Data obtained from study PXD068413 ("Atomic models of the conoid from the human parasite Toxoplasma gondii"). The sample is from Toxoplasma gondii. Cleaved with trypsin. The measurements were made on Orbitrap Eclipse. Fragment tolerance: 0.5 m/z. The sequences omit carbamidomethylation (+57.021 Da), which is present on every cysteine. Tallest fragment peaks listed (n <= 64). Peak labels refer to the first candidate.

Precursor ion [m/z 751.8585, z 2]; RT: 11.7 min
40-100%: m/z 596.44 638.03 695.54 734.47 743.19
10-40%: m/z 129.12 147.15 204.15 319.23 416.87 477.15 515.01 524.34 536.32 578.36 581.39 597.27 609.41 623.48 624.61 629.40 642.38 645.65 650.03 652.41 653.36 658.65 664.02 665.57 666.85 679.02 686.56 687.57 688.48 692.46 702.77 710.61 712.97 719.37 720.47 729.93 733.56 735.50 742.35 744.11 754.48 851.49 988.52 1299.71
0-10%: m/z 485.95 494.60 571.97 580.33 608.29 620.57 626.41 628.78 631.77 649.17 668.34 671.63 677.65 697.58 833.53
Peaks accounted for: {"y1 +K": 147.15, "y2 +G": 204.15, "y3 +N[Deamidated]": 319.23, "y5 +SA": 477.15, "y6 +T": 578.36, "y9 +TTA": 851.49, "y10 +H": 988.52, "y13²⁺ +GAT": 609.41, "y14²⁺ +G": 638.03, "y15²⁺ +D": 695.54, "b7": 652.41, "b14": 1299.71, "b15²⁺ +G": 679.02, "y1-H2O": 129.12, "parent-H2O²⁺": 743.19}
Candidate sequences:
- IDGGATHTTATSAN[Deamidated]GK - confident, 99%
PTMs: deamidation on N14
Formula: C60H99N19O26
Error: +1.1 ppm
Matched intensity: 35%
Bond coverage: 10 of 15
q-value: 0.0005
From protein: Nuclear factor NF4 (TGME49_205580, A0A125YNJ5)
Position in protein: 386-401
Precursor neutral mass: 1501.702 Da
Order not fixed by the main ion series: G4-T6, T8-A10, S12-A13